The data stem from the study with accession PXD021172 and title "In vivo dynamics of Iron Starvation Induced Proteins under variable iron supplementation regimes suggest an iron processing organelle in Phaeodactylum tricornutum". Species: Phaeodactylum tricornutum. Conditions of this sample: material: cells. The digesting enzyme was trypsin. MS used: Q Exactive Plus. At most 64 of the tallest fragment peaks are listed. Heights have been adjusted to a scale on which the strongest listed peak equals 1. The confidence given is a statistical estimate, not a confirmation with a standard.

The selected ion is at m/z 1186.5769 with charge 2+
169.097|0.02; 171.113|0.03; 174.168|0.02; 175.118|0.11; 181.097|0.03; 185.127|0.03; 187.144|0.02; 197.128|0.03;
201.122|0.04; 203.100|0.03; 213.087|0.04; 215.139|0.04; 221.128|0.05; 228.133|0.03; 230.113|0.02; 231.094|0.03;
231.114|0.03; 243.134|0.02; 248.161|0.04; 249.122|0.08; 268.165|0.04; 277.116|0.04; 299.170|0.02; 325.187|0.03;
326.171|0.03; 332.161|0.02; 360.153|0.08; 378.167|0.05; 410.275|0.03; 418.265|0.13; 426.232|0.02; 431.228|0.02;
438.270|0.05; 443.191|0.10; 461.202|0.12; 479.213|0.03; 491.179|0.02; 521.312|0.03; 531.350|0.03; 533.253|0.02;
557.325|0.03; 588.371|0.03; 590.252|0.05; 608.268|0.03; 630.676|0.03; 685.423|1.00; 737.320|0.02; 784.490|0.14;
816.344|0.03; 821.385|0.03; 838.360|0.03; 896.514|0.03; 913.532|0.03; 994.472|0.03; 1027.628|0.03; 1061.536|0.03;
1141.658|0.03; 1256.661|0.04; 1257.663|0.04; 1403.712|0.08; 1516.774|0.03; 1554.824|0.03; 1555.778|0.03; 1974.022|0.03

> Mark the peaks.
  248.16 y2 +TK
  418.27 y4 +GL
  531.35 y5 +L
  588.37 y6 +G
  685.42 y7 +P
  784.49 y8 +V
  913.53 y9 +E
  1141.66 y11 +DL
  1256.66 y12 +D
  1403.71 y13 +M[Oxidation]
  1516.77 y14 +L
  231.09 b2 +ET
  378.17 b3 +F
  479.21 b4 +T
  896.51 y9-NH3
  213.09 b2-H2O
  360.15 b3-H2O
  461.20 b4-H2O
  608.27 b5-H2O
  737.32 b6-H2O
  838.36 b7-H2O
  203.10 a2
  171.11 internal GL
  187.14 internal TL-CO
  197.13 internal VP
  215.14 internal TL
  221.13 internal TF-CO
  228.13 internal GLG
  231.11 internal TF-H2O
  243.13 internal LE
  249.12 internal TF
  268.17 internal PGL
  277.12 internal FE
  325.19 internal PGLG
  326.17 internal EVP
  438.27 internal PGLGL
  491.18 internal LM[Oxidation]DD
  1257.66 y12 13C

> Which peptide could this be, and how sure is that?
ETFTFETLM[Oxidation]DDLEVPGLGLTK 90%

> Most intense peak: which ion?
The peak at m/z 685.423 is the ion y7, which here means the last 7 residues (PGLGLTK), charge 1+.

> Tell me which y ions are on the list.
y2, y4, y5, y6, y7, y8, y9, y11, y12, y13 and y14.

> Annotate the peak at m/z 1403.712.
m/z 1403.712 is identified as y13, representing the last 13 residues (MDDLEVPGLGLTK), charge 1+.